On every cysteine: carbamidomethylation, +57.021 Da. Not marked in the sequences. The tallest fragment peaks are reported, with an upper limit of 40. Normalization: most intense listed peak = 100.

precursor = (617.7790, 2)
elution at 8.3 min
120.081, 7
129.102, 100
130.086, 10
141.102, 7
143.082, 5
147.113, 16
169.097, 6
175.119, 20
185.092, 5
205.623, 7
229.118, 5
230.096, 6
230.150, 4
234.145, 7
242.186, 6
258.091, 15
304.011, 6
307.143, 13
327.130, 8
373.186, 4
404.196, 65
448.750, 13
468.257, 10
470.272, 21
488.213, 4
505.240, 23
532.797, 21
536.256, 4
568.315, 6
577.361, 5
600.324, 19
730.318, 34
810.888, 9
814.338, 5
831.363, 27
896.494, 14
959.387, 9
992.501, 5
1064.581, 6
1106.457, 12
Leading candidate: KFNDPNDPCK, near certain
Mods: only the fixed ones; Elemental formula: C52H79N15O18S; Monoisotopic mass: 1233.5448 Da; Precursor mass error: -1.1 ppm; Matched intensity: 63%; Bonds covered: 6 of 9; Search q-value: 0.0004; Protein match: ATP-dependent RNA helicase SUPV3L1, mitochondrial (SUPV3L1, Q8IYB8); Protein positions: 410-419; Protein's organism: Homo sapiens; Precursor neutral mass: 1233.543 Da
Annotation:
120.081, 7 [Imm-F]
129.102, 100 [y1-H2O]
130.086, 10 [y1-NH3]
141.102, 7 [unknown]
143.082, 5 [unknown]
147.113, 16 [y1]
169.097, 6 [unknown]
175.119, 20 [unknown]
185.092, 5 [unknown]
205.623, 7 [unknown]
229.118, 5 [unknown]
230.096, 6 [PC-CO internal]
230.150, 4 [unknown]
234.145, 7 [unknown]
242.186, 6 [unknown]
258.091, 15 [PC internal]
304.011, 6 [unknown]
307.143, 13 [y2]
327.130, 8 [NDP internal]
373.186, 4 [b3-NH3]
404.196, 65 [y3]
448.750, 13 [unknown]
468.257, 10 [unknown]
470.272, 21 [unknown]
488.213, 4 [b4-NH3]
505.240, 23 [b4]
532.797, 21 [unknown]
536.256, 4 [unknown]
568.315, 6 [unknown]
577.361, 5 [unknown]
600.324, 19 [unknown]
730.318, 34 [y6]
810.888, 9 [unknown]
814.338, 5 [b7-NH3]
831.363, 27 [b7]
896.494, 14 [unknown]
959.387, 9 [y8]
992.501, 5 [unknown]
1064.581, 6 [unknown]
1106.457, 12 [y9]

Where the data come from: The sample material stems from Homo sapiens. Single oocytes lysed in RapiGest, reduced with DTT, alkylated with iodoacetamide, digested with trypsin, desalted on StageTips; label-free LC-MS/MS on a Q Exactive HF. The sample: material: oocyte (single cell); time: metaphase II; treatment: in vivo maturation. Cleavage enzyme: trypsin. Instrument = Q Exactive HF; fragmentation = HCD.